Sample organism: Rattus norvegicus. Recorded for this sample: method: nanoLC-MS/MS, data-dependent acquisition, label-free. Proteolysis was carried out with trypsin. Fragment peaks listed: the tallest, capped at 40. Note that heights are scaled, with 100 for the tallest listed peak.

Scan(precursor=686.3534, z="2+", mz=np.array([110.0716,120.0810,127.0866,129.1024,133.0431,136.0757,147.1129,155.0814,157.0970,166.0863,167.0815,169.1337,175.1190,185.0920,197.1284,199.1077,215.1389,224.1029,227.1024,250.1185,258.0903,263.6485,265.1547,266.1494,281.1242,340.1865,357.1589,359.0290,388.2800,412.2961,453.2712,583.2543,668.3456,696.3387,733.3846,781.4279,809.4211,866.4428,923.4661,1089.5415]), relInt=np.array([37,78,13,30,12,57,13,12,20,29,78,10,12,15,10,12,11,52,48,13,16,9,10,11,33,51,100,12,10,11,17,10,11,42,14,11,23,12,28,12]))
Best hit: C(cam)PVPELLGGPSVF [0.99]
Calculated mass: 1370.6904 Da
Mass error: +1.3 ppm
Share of listed intensity explained: 46%
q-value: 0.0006
Peptide ends: one end was not made by the enzyme
Peak annotations: immonium F 120.0810 | a1 133.0431 | y1 166.0863 | b2 258.0903 | y2 265.1547 | internal PEL 340.1865 | b3 357.1589 | internal PELL 453.2712 | b5 583.2543 | a6 668.3456 | b6 696.3387 | a7 781.4279 | b7 809.4211 | b8 866.4428 | b9 923.4661 | b11-H2O 1089.5415